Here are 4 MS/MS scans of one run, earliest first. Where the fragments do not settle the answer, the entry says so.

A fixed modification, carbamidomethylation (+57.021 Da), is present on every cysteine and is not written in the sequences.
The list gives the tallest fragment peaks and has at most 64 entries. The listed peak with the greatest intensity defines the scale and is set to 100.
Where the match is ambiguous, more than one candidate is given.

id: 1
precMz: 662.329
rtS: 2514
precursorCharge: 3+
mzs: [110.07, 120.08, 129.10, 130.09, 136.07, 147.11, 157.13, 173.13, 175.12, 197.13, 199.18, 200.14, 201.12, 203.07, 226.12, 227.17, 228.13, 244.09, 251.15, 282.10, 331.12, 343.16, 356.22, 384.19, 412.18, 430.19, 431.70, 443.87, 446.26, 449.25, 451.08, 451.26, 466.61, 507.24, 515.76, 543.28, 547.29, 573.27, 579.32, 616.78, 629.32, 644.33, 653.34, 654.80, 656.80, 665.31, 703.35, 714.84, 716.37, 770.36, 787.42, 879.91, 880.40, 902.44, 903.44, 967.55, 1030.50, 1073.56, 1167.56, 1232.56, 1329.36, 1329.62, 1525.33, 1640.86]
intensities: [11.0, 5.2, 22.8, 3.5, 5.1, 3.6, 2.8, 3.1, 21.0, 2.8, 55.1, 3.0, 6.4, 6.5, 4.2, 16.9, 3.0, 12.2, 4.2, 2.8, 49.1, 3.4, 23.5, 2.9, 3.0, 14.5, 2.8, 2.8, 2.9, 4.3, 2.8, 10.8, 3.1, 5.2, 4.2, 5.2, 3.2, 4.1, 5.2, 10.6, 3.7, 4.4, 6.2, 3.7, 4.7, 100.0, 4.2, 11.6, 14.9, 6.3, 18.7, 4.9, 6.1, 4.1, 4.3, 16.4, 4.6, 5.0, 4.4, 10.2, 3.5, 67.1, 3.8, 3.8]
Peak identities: 175.12 -> y1, 451.26 -> y3, 579.32 -> y4, 716.37 -> y5, 787.42 -> y6, 902.44 -> y7, 1030.50 -> y8, 515.76 -> y8++, 573.27 -> y9++, 1232.56 -> y10, 616.78 -> y10++, 1329.62 -> y11, 665.31 -> y11++, 714.84 -> y12++, 879.91 -> y15++, 227.17 -> b2, 507.24 -> y8-NH3++, 656.80 -> y11-NH3++, 770.36 -> y13-NH3++, 199.18 -> a2, 173.13 -> internal IS-CO, 197.13 -> internal VP, 200.14 -> internal QV-CO, 201.12 -> internal IS, 203.07 -> internal SD, 228.13 -> internal QV, 244.09 -> internal DQ, 331.12 -> internal SDQ, 343.16 -> internal DQV, 430.19 -> internal SDQV, 110.07 -> H immonium, 136.07 -> Y immonium, 880.40 -> y15++ iso1, 903.44 -> y7 iso1
Interpretation: IISDQVPSDQDAHQYLR (prob. 99%)
Modifications: none; Share of listed intensity explained: 76%; Backbone bonds with an ion: 12 of 16; Protein match: Testis-specific Y-encoded-like protein 1 (TSPYL1, Q9H0U9)

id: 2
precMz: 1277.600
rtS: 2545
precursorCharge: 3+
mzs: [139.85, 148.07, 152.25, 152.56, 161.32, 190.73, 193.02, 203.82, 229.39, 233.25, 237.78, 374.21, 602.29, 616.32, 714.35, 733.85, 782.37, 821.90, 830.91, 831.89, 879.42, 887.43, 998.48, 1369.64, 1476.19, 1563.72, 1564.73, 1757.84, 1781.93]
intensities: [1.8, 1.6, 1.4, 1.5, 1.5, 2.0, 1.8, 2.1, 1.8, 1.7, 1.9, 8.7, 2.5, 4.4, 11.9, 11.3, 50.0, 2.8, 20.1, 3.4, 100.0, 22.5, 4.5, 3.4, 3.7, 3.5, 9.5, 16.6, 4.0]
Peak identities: 374.21 -> y4, 714.35 -> y7, 1369.64 -> y14, 733.85 -> y15++, 1563.72 -> y16, 782.37 -> y16++, 830.91 -> y17++, 1757.84 -> y18, 879.42 -> y18++, 821.90 -> y17-H2O++, 1564.73 -> y16 iso1
Interpretation: QSEATQVMAEPGEGGSETVALPPPPPSEEGGVPQDAAGR selected as M+1 (prob. 60%)

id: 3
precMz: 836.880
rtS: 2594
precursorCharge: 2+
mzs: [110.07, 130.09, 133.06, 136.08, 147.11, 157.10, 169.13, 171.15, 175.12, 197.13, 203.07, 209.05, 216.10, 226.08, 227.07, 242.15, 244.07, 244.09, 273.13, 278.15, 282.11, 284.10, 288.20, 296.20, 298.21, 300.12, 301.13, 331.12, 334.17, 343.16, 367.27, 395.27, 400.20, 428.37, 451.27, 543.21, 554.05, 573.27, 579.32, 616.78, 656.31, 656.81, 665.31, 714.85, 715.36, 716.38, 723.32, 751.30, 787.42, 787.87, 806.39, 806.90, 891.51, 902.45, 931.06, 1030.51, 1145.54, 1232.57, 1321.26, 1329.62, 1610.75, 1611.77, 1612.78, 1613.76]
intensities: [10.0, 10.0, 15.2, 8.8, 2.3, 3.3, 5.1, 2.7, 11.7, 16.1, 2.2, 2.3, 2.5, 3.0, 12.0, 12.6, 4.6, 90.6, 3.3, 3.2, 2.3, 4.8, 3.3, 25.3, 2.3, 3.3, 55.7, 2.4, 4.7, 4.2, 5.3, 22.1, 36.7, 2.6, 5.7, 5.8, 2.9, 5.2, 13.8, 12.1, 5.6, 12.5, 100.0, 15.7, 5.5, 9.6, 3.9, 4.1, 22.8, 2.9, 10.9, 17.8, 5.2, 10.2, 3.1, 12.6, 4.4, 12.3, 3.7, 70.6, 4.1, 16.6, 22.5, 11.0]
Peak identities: 175.12 -> y1, 288.20 -> y2, 451.27 -> y3, 579.32 -> y4, 716.38 -> y5, 787.42 -> y6, 902.45 -> y7, 1030.51 -> y8, 1145.54 -> y9, 573.27 -> y9++, 1232.57 -> y10, 616.78 -> y10++, 1329.62 -> y11, 665.31 -> y11++, 714.85 -> y12++, 244.09 -> b2, 343.16 -> b3, 656.31 -> y11-H2O++, 656.81 -> y11-NH3++, 226.08 -> b2-H2O, 227.07 -> b2-NH3, 216.10 -> a2, 169.13 -> internal VP-CO, 197.13 -> internal VP, 203.07 -> internal SD, 282.11 -> internal PSD-H2O, 300.12 -> internal PSD, 543.21 -> internal PSDQD, 110.07 -> H immonium, 136.08 -> Y immonium
Interpretation: DQVPSDQDAHQYLR selected as M+1 (prob. 90%)
Modifications: none; Share of listed intensity explained: 60%; Backbone bonds with an ion: 12 of 13; Protein match: Testis-specific Y-encoded-like protein 1 (TSPYL1, Q9H0U9)

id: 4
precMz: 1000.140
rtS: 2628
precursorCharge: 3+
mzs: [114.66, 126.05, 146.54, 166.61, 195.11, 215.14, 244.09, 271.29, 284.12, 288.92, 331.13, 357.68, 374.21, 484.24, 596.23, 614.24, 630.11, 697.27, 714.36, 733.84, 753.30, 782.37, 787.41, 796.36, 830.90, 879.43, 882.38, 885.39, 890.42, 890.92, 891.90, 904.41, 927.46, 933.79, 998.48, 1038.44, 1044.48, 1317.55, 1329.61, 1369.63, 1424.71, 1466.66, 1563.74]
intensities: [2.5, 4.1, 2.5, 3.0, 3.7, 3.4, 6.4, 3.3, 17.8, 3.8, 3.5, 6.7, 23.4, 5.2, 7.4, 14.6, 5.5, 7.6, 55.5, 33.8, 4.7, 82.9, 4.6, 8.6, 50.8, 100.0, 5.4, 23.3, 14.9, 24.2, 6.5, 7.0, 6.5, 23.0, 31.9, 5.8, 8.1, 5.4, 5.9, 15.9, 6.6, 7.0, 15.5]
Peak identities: 374.21 -> y4, 714.36 -> y7, 357.68 -> y7++, 927.46 -> y10, 1369.63 -> y14, 733.84 -> y15++, 1563.74 -> y16, 782.37 -> y16++, 830.90 -> y17++, 879.43 -> y18++, 244.09 -> b2, 195.11 -> internal PP, 284.12 -> internal EPG
Interpretation: [Carbamyl]-AEPGEGGSETVALPPPPPSEEGGVPQDAAGR (prob. 90%)
Modifications: carbamylation on the N-terminus; Share of listed intensity explained: 62%; Backbone bonds with an ion: 9 of 30; Protein match: Testis-specific Y-encoded-like protein 1 (TSPYL1, Q9H0U9)

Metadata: The sample analysed here came from Homo sapiens. These are HCD spectra.